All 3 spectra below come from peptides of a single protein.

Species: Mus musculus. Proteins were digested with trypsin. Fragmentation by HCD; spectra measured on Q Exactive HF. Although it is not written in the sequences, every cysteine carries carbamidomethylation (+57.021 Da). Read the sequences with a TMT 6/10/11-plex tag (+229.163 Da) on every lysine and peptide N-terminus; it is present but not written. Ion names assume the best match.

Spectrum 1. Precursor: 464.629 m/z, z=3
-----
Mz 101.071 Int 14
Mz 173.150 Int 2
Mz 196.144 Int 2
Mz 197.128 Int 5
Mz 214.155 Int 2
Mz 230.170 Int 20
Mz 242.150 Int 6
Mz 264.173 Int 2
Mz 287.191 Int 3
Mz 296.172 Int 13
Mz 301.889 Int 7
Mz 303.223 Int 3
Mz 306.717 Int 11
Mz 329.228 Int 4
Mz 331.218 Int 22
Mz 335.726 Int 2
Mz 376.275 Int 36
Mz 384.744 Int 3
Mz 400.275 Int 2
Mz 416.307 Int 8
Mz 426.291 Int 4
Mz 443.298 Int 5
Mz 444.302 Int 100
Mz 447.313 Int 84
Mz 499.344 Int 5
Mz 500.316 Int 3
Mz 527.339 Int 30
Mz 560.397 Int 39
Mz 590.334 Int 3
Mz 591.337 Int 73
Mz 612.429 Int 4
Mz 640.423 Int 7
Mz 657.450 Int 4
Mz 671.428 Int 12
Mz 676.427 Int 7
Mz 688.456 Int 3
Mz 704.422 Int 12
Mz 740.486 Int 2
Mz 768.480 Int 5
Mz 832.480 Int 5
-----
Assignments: 376.275 [y1+ +K]; 447.313 [y2+ +A]; 560.397 [y3+ +I]; 688.456 [y4+ +Q]; 331.218 [b1+ +T]; 444.302 [b2+ +L]; 591.337 [b3+ +M[+15.9949]]; 704.422 [b4+ +L]; 832.480 [b5+ +Q]; 671.428 [y4-NH3+]; 426.291 [b2-H2O+]; 527.339 [b3-CH4SO+]; 640.423 [b4-CH4SO+]; 768.480 [b5-CH4SO+]; 303.223 [a1+]; 416.307 [a2+]; 676.427 [a4+]; 443.298 [parent-CH4SO+++]; 214.155 [internal-LQ-CO]; 242.150 [internal-LQ]; 101.071 [immonium Q]; 230.170 [whole tag]
Call: TLM[+15.9949]LQIAK
ID confidence: confident

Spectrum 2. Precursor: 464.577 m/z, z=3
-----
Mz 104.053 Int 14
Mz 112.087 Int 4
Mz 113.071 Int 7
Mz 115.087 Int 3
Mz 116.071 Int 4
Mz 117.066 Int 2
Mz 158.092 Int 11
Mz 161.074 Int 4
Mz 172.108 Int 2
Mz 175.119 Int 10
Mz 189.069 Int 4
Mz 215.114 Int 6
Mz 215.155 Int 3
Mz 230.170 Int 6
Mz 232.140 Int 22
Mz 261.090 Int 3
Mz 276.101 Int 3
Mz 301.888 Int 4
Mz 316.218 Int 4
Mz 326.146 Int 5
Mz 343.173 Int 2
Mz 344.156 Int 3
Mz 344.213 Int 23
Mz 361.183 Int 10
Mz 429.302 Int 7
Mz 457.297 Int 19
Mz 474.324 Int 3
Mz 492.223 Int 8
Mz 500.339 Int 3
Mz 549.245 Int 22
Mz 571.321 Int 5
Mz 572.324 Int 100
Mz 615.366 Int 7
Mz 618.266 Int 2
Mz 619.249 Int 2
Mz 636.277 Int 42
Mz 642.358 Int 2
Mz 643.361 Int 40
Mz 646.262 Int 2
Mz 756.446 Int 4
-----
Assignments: 175.119 [y1+ +R]; 232.140 [y2+ +G]; 361.183 [y3+ +E]; 492.223 [y4+ +M]; 549.245 [y5+ +G]; 636.277 [y6+ +S]; 344.213 [b1+ +N]; 457.297 [b2+ +I]; 572.324 [b3+ +D]; 643.361 [b4+ +A]; 756.446 [b5+ +L]; 158.092 [y1-NH3+]; 215.114 [y2-NH3+]; 343.173 [y3-H2O+]; 344.156 [y3-NH3+]; 618.266 [y6-H2O+]; 619.249 [y6-NH3+]; 316.218 [a1+]; 429.302 [a2+]; 615.366 [a4+]; 161.074 [internal-GM-CO]; 189.069 [internal-GM]; 261.090 [internal-ME]; 276.101 [internal-SGM]; 104.053 [immonium M]; 112.087 [immonium R-NH3]; 230.170 [whole tag]
Call: NIDALSGMEGR
ID confidence: confident

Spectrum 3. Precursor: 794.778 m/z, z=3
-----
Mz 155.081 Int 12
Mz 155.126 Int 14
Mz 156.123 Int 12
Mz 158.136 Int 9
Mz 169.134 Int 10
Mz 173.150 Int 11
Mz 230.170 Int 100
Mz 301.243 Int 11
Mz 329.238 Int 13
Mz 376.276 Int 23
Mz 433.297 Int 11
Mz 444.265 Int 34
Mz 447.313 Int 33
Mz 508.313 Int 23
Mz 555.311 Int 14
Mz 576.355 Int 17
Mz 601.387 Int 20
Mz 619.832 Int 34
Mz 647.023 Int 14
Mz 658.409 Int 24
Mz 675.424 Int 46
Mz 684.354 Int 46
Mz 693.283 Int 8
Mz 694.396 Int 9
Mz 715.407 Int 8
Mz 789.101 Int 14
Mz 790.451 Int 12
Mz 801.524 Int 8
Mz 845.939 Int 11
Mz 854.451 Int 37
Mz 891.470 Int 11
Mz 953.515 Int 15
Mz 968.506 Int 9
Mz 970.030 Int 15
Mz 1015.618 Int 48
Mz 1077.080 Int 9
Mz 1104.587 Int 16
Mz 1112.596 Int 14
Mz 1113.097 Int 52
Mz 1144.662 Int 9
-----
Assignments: 376.276 [y1+ +K]; 447.313 [y2+ +A]; 576.355 [y3+ +E]; 675.424 [y4+ +V]; 790.451 [y5+ +D]; 953.515 [y6+ +Y]; 555.311 [y7++ +R]; 619.832 [y8++ +E]; 684.354 [y9++ +E]; 970.030 [y12++ +KVD]; 647.023 [y12+++]; 329.238 [b1+ +V]; 444.265 [b2+ +D]; 801.524 [b3+ +K]; 1015.618 [b5+ +VD]; 508.313 [b5++]; 1144.662 [b6+ +E]; 715.407 [b8++ +ER]; 854.451 [b10++ +YD]; 968.506 [b12++ +VE]; 845.939 [b10-NH3++]; 301.243 [a1+]; 789.101 [parent-NH3+++]; 230.170 [whole tag]
Call: VDKVDEERYDVEAK
ID confidence: confident

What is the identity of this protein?
Troponin I, cardiac muscle (Tnni3, P48787).

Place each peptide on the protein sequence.
TLMLQIAK (52-59), VDKVDEERYDVEAK (105-118), NIDALSGMEGR (195-205).

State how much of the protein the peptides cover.
covered=33; length=211 residues; coverage=16%